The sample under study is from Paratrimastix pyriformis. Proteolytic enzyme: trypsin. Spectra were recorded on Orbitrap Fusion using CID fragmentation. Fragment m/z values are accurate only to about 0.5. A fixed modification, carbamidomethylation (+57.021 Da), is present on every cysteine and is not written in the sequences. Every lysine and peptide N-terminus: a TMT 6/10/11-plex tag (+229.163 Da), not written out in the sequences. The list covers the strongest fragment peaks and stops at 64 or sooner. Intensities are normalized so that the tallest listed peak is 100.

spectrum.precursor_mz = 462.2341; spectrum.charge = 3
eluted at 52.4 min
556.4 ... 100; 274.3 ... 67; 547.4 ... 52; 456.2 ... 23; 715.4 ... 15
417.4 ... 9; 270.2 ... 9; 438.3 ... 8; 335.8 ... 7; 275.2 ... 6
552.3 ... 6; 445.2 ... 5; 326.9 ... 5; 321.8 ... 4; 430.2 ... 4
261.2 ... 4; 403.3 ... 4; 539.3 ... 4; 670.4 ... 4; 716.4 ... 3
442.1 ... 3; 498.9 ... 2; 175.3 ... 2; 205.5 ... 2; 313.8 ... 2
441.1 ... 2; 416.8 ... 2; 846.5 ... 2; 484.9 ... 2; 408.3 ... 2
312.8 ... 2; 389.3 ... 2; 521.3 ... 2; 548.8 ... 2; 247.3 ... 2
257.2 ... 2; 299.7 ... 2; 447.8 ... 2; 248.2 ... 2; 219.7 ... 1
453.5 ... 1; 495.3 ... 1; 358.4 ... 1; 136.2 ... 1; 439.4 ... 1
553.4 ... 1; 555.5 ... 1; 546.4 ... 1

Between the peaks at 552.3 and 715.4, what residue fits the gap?
The residue mass of tyrosine (Y) is 163.1, which matches the gap of 163.1.

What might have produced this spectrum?
AHTMYYDVR [99%]

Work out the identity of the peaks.
b7 2+ 556.4
y2 274.3
b7-H2O 2+ 547.4
prec-H2O 3+ 456.2
y5 715.4
b5 2+ 417.4
b3 2+ 270.2
b2 438.3
b4 2+ 335.8
y4 552.3
b4-H2O 2+ 326.9
b3 539.3
b4 670.4
y5 iso1 716.4
b6 2+ 498.9
y1 175.3
y6 846.5
b2 iso1 439.4
y4 iso1 553.4

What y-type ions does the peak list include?
y1, y2, y4, y5 and y6.

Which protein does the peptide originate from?
Niemann-Pick type protein 1B (PAPYR_1949, A0ABQ8UVJ2), residues 202 to 210.

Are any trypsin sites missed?
No missed cleavages.

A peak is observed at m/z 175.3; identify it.
The annotation at m/z 175.3 is y1, which stands for the last residue (R), charge 1+.